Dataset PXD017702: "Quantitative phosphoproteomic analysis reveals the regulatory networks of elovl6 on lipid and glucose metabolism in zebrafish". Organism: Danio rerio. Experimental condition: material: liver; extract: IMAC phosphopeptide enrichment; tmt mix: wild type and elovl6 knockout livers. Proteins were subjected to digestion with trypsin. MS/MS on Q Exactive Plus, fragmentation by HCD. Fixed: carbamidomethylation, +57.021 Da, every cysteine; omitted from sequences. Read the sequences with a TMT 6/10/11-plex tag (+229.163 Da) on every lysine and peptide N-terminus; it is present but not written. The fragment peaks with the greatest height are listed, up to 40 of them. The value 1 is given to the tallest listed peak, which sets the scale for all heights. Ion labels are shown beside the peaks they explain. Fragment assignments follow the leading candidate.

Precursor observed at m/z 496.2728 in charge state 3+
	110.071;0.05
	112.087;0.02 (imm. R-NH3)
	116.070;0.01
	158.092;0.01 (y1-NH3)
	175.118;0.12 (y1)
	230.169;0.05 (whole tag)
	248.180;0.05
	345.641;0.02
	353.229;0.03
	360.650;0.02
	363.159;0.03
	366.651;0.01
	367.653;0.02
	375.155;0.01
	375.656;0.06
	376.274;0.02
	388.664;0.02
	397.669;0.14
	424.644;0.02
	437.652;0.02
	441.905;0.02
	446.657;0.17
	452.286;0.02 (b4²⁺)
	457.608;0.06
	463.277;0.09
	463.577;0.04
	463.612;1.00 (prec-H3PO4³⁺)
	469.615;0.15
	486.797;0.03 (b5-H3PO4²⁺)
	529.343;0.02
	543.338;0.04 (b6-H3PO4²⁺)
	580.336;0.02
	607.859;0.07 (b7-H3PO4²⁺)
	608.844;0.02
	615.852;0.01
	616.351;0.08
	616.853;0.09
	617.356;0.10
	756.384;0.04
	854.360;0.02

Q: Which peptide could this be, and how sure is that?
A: {"SKTQS[Phospho]LER": "90%"}

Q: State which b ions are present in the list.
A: b4.

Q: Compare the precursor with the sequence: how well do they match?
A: theoretical_mz=496.2725; error=+0.5 ppm.